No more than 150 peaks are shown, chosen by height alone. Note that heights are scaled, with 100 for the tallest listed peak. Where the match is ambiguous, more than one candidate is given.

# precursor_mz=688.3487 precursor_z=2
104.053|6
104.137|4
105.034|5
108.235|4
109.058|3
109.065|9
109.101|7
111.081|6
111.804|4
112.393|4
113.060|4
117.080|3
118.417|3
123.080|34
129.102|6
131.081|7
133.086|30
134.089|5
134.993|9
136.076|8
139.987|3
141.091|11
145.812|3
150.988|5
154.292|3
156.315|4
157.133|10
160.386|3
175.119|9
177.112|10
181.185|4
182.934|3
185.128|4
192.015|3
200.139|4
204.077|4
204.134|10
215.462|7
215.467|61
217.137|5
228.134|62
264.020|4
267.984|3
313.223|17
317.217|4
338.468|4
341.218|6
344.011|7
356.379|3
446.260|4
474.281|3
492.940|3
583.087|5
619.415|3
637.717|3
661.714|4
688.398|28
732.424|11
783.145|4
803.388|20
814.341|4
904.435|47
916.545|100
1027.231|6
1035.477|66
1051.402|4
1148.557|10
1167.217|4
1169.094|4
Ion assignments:
  104.053 M immonium
  129.102 y1-H2O
  200.139 a3
  204.134 y2
  228.134 b3
  313.223 a4
  317.217 y3
  341.218 b4
  446.260 y4
  803.388 y7
  904.435 y8
  1035.477 y9
  1148.557 y10
Proposed sequence: GGLIMTNNEELGK
ID confidence: 99%
PTMs: none | Molecular formula: C57H98N16O21S | Monoisotopic mass: 1374.6813 Da | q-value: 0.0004 | From protein: Serine hydroxymethyltransferase (glyA, P77962) | Species: Synechocystis sp. | Order not fixed by the main ion series: G1-L3, N7-E9, G12-K13

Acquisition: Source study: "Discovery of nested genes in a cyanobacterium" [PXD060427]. The sample comes from Synechocystis sp. PCC 6803. Sample conditions: strain: PCC 6803 wild type; material: cells; genotype: wild type carrying rhamnose-inducible FLAG-tagged protein plasmid; medium: CD medium, high-density cultivation; time: 24 h after rhamnose induction; extract: anti-FLAG co-immunoprecipitation eluate. The protease used was trypsin. Spectra from Q Exactive HF. These are deconvoluted peaks, so an ion of higher charge, the precursor included, can appear at its 1+ m/z.